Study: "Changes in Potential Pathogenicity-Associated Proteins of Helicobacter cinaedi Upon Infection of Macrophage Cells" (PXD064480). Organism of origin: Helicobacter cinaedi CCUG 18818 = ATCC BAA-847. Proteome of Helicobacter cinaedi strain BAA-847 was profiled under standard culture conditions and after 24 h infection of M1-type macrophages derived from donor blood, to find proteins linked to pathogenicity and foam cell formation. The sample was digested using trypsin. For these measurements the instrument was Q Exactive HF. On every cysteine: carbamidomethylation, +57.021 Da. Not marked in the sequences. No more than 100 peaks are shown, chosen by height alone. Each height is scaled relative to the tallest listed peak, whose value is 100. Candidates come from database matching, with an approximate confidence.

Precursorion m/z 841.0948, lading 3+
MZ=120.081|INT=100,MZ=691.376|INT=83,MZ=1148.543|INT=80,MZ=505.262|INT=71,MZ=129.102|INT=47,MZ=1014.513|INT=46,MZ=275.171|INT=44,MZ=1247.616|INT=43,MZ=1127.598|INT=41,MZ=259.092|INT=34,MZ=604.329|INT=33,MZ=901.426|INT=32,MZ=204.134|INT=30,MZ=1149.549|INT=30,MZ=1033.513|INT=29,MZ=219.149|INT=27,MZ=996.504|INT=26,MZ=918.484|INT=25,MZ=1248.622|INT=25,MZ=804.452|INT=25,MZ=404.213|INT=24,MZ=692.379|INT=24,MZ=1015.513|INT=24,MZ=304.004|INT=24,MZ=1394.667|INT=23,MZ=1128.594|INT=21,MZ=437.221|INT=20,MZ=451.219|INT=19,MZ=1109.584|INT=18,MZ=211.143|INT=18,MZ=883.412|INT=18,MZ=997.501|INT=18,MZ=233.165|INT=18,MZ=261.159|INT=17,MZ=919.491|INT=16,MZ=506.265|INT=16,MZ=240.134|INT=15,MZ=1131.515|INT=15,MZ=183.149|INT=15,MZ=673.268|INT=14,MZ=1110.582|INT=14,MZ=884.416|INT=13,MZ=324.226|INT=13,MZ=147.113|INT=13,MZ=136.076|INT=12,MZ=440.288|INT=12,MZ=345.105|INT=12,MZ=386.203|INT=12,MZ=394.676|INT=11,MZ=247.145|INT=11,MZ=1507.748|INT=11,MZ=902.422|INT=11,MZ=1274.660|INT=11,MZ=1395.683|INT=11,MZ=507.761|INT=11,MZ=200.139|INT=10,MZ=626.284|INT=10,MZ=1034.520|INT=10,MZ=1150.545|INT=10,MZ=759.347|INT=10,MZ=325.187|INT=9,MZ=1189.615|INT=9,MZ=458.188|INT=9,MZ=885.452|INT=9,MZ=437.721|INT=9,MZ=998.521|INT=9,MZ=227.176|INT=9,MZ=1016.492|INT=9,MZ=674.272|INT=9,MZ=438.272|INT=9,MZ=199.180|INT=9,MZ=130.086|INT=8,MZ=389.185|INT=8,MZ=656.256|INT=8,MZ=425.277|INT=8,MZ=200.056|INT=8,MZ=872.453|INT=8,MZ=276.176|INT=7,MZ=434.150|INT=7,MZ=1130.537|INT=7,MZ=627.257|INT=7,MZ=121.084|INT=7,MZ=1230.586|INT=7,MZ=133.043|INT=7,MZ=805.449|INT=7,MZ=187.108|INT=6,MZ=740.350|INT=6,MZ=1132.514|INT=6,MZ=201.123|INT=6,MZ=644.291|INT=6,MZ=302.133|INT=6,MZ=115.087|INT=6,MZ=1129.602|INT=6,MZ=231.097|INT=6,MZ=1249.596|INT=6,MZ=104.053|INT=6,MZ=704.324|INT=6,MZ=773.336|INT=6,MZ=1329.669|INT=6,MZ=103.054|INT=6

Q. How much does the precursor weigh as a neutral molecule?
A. Neutral mass: 2520.263 Da; formula: (m/z − 1.00728) × 3.

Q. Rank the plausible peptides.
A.
  EKMGMNPLLLFVDDNLSVTEAGK 99%

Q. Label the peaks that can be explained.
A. 147.113 [y1], 204.134 [y2], 275.171 [y3], 404.213 [y4], 505.262 [y5], 604.329 [y6], 804.452 [y8], 918.484 [y9], 1033.513 [y10], 1148.543 [y11], 1247.616 [y12], 1394.667 [y13], 1507.748 [y14], 389.185 [b3], 394.676 [b7++], 901.426 [b8], 451.219 [b8++], 1014.513 [b9], 507.761 [b9++], 1127.598 [b10], 1274.660 [b11], 129.102 [y1-H2O], 130.086 [y1-NH3], 187.108 [y2-NH3], 386.203 [y4-H2O], 1016.492 [y10-NH3], 1130.537 [y11-H2O], 1131.515 [y11-NH3], 1230.586 [y12-NH3], 240.134 [b2-H2O], 673.268 [b6-H2O], 883.412 [b8-H2O], 996.504 [b9-H2O], 1109.584 [b10-H2O], 183.149 [int(PL-CO)], 199.180 [int(LL-CO)], 201.123 [int(LS)], 211.143 [int(PL)], 219.149 [int(FV-CO)], 227.176 [int(LL)], 231.097 [int(TE)], 233.165 [int(LF-CO)], 247.145 [int(FV)], 261.159 [int(LF)], 302.133 [int(TEA)], 324.226 [int(PLL)], 325.187 [int(NPL)], 345.105 [int(DDN)], 434.150 [int(MGMN)], 438.272 [int(NPLL)], 458.188 [int(DDNL)], 104.053 [Imm-M], 120.081 [Imm-F], 121.084 [Imm-F iso1], 276.176 [y3 iso1], 506.265 [y5 iso1], 674.272 [b6-H2O iso1], 805.449 [y8 iso1], 884.416 [b8-H2O iso1], 902.422 [b8 iso1], 919.491 [y9 iso1], 997.501 [b9-H2O iso1], 1015.513 [b9 iso1], 1034.520 [y10 iso1], 1110.582 [b10-H2O iso1], 1128.594 [b10 iso1], 1129.602 [b10 iso2], 1132.514 [y11-NH3 iso1], 1149.549 [y11 iso1], 1150.545 [y11 iso2], 1248.622 [y12 iso1]

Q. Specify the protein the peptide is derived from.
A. Truncated flagellin modification protein (pseA, A0AAI8QFV6), residues 81 to 103; the same sequence is also encoded elsewhere (other genes: 1).

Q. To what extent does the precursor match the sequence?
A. Compared with the calculated m/z (841.0941), the error amounts to +0.9 ppm.

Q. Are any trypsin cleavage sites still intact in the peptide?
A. 1 (after K2).

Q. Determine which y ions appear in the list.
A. y1, y2, y3, y4, y5, y6, y8, y9, y10, y11, y12, y13 and y14.